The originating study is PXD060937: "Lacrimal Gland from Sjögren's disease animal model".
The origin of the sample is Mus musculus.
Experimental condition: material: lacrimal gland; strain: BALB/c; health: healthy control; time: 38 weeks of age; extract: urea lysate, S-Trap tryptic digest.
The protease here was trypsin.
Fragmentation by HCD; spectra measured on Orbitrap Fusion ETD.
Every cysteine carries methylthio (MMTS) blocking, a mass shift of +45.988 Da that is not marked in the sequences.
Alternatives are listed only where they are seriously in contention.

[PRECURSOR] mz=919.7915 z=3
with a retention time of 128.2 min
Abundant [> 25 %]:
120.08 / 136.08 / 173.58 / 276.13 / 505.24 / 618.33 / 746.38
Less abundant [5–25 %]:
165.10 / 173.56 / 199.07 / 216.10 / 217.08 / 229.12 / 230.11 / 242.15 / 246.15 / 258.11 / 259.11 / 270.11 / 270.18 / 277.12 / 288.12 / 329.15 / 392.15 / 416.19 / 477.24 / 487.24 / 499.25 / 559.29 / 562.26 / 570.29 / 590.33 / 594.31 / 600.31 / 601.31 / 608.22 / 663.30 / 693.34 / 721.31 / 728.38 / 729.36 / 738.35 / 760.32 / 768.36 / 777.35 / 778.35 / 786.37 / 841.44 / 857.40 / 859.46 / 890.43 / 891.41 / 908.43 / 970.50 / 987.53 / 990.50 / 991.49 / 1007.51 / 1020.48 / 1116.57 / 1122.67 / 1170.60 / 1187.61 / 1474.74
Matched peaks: y2 +NL (246.15) | y8 (908.43) | y9 +V (1007.51) | b2 +FQ (276.13) | b5 +SAA (505.24) | b6 +I (618.33) | b8 +GA (746.38) | b9 +L (859.46) | b10 +Q (987.53) | b11 +E (1116.57) | b12 +A (1187.61) | y2-NH3 (229.12) | y6-NH3 (721.31) | y8-H2O (890.43) | y8-NH3 (891.41) | b2-NH3 (259.11) | b4-H2O (416.19) | b5-H2O (487.24) | b6-H2O (600.31) | b6-NH3 (601.31) | b8-H2O (728.38) | b8-NH3 (729.36) | b9-H2O (841.44) | b10-NH3 (970.50) | a5 (477.24) | a6 (590.33) | int SE-H2O (199.07) | int QS (216.10) | int SE (217.08) | int SAA (230.11) | int LQ (242.15) | int QE (258.11) | int EAS-H2O (270.11) | int LVG (270.18) | int FE (277.12) | int EAS (288.12) | int QEA (329.15) | int FED (392.15) | immonium F (120.08) | immonium Y (136.08)
Candidate: FQSAAIGALQEASEAYLVGLFEDTNL - fairly high, 90%
PTMs: none | Formula: C124H189N29O42 | Theoretical neutral mass: 2756.3545 Da | Precursor mass error: -0.7 ppm | Share of listed intensity explained: 65% | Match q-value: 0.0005 | Cleavage: one end was not made by the enzyme